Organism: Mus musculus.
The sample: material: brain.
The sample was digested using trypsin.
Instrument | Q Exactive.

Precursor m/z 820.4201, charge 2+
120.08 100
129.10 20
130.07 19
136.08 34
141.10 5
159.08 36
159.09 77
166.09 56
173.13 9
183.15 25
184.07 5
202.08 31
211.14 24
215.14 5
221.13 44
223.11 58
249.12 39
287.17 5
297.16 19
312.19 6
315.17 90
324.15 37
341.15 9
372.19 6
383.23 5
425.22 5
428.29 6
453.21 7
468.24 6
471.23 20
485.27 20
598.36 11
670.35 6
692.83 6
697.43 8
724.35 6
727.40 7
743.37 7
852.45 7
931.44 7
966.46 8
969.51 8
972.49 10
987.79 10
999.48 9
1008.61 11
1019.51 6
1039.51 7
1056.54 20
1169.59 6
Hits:
- NSLLGIEGANSIFTGF | 0.99
PTMs: none
Elemental formula: C74H114N18O24
Precursor mass error: +0.2 ppm
Bonds covered: 11 of 15
Precursor neutral mass: 1638.826 Da
Cleavage: one end was not made by the enzyme
Residues the ladder does not order: N1-S2, L4-G5, G8-N10
Identified fragments: imm F = 120.08, int TG = 159.08, y1 = 166.09, b2-H2O = 184.07, b2 = 202.08, int FT-CO = 221.13, y2 = 223.11, int FT = 249.12, a3 = 287.17, b3-H2O = 297.16, b3 = 315.17, y3 = 324.15, y4-H2O = 453.21, b5-NH3 = 468.24, y4 = 471.23, b5 = 485.27, b6 = 598.36, b7 = 727.40, b10 = 969.51, b11-NH3 = 1039.51, b11 = 1056.54